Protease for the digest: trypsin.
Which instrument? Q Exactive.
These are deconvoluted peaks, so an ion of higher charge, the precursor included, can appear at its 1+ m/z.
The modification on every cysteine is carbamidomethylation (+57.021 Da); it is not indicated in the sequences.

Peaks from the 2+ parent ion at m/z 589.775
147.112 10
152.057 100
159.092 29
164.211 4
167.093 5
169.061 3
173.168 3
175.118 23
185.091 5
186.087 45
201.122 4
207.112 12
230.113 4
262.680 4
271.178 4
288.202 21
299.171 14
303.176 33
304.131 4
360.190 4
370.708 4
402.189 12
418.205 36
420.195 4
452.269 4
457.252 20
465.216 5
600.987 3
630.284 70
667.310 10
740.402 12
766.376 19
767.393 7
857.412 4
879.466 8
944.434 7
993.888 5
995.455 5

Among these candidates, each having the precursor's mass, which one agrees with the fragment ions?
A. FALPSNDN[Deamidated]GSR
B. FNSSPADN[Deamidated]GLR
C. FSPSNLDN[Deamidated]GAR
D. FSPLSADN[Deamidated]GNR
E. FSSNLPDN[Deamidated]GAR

Answer: E
Matched b and y fragment ions: 1 for A, 2 for B, 4 for C, 2 for D and 6 for E.

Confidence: 99%
Ions assigned:
  175.118 y1
  207.112 a2
  303.176 y3
  304.131 b3-18
  418.205 y4
  630.284 y6
  857.412 y8
  944.434 y9